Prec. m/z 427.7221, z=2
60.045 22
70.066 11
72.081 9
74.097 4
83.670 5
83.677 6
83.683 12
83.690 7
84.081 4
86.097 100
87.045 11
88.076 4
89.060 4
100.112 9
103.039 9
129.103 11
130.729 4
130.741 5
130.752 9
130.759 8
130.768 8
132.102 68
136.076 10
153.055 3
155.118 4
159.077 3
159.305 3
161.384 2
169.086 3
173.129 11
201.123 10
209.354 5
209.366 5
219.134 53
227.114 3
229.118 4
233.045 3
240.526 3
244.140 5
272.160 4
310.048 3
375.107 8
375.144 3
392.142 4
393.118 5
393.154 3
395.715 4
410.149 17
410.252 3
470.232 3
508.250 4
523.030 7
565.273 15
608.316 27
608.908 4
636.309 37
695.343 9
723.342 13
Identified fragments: y1+ = 132.102, y2+ = 219.134, b2+ = 244.140, b4+ = 508.250, b5+ = 565.273, b6+ = 636.309, b7+ = 723.342, y2-H2O+ = 201.123, y3-H2O+ = 272.160, b2-NH3+ = 227.114, a1+ = 60.045, a6+ = 608.316, a7+ = 695.343, internal TG = 159.077, Imm-L/I = 86.097, Imm-Y = 136.076
Top candidate: SRYTGASL
Certainty: 0.98
Theoretical neutral mass: 853.4294 Da
Precursor mass error: +0.3 ppm
Backbone bonds with an ion: 5 of 7
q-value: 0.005
Protein match: Histone deacetylase 3 (HDAC3, O15379)
Location: 105-112
Organism: Homo sapiens
Precursor neutral mass: 853.430 Da
Order taken from the database: S1-R2, Y3-T4

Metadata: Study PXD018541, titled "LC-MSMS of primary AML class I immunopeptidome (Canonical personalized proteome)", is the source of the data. Sample source (organism): Homo sapiens. Experimental condition: material: leukemic blasts; clinical group: acute myeloid leukemia; extract: MHC class I peptides. These are peptides measured without any protease digest. Mass spectrometer: Q Exactive HF.